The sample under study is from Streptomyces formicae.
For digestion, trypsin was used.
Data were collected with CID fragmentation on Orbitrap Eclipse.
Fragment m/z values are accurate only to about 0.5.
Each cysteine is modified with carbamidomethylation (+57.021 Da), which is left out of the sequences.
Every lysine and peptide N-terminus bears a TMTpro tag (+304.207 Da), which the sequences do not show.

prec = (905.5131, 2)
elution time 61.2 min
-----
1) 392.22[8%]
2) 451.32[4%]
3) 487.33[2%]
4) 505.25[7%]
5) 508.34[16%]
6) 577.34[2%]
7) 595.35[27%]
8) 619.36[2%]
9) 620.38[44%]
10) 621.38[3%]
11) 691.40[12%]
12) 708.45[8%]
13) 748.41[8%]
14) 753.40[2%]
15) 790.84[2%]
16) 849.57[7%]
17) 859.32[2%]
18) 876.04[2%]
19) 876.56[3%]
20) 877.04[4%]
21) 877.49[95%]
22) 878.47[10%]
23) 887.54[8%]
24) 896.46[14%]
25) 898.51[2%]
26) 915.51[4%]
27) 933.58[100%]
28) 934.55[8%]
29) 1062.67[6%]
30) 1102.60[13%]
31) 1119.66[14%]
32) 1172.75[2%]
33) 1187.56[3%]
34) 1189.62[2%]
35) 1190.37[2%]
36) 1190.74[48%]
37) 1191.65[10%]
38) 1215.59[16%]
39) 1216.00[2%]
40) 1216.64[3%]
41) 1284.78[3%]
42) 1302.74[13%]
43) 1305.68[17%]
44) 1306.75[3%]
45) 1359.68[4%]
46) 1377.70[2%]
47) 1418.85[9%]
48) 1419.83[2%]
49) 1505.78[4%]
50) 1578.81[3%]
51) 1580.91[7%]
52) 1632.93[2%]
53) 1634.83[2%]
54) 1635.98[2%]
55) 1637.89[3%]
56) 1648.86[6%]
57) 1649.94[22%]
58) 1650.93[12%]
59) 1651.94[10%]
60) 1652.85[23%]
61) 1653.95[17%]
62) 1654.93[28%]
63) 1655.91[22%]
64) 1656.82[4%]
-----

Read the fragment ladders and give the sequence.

The uncharged mass of the precursor at m/z 905.5131 (2+) is 1809.012 Da.

With water plus a proton (19.018) as the starting point, the y ladder from the C-terminus reads:
y1 451.32: +432.30 = K(+304.21)
y2 508.34: +57.02 = G
y3 595.35: +87.01 = S
y4 708.45: +113.10 = L/I
y6 933.58: +225.13 = maybe P + Q; order not shown
y7 1062.67: +129.09 = E
y8 1119.66: +56.99 = G
y9 1190.74: +71.08 = A
y10 1305.68: +114.94 = D
y11 1418.85: +113.17 = L/I
Subtracting the last y ion from MH+: 391.17 = S with the terminal +304.21

b ladder, read from the N-terminal end, beginning with a proton (1.007):
b1 392.22: +391.21 = S with the terminal +304.21
b2 505.25: +113.03 = L/I
b3 620.38: +115.13 = D
b4 691.40: +71.02 = A
b5 748.41: +57.01 = G
b6 877.49: +129.08 = E
b8 1102.60: +225.11 = maybe P + Q; order not shown
b9 1215.59: +112.99 = L/I
b10 1302.74: +87.15 = S
b11 1359.68: +56.94 = G
Mass difference, last b ion to MH+ minus H2O: 432.33 = K(+304.21)

Together the steps give SLDAGE(225.11 Da)LSGK, with each open stretch written as its mass. Leu and Ile weigh the same, so both are written L.

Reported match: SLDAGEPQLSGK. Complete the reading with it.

Gap 225.11 -> PQ (225.111)
Calculated mass 1809.013 Da; observed 1809.012 Da.

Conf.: high, 99%
Marked peaks:
* 451.32 = y1+ +K
* 508.34 = y2+ +G
* 595.35 = y3+ +S
* 708.45 = y4+ +L
* 933.58 = y6+ +PQ
* 1062.67 = y7+ +E
* 1119.66 = y8+ +G
* 1190.74 = y9+ +A
* 1305.68 = y10+ +D
* 1418.85 = y11+ +L
* 392.22 = b1+ +S
* 505.25 = b2+ +L
* 620.38 = b3+ +D
* 691.40 = b4+ +A
* 748.41 = b5+ +G
* 877.49 = b6+ +E
* 1102.60 = b8+ +PQ
* 1215.59 = b9+ +L
* 1302.74 = b10+ +S
* 1359.68 = b11+ +G
* 577.34 = y3-H2O+
* 915.51 = y6-H2O+
* 1172.75 = y9-H2O+
* 487.33 = b2-H2O+
* 1284.78 = b10-H2O+
* 849.57 = a6+
* 896.46 = precursor-H2O++
* 621.38 = b3+ iso1
* 878.47 = b6+ iso1
* 934.55 = y6+ iso1
* 1191.65 = y9+ iso1
* 1306.75 = y10+ iso1
* 1419.83 = y11+ iso1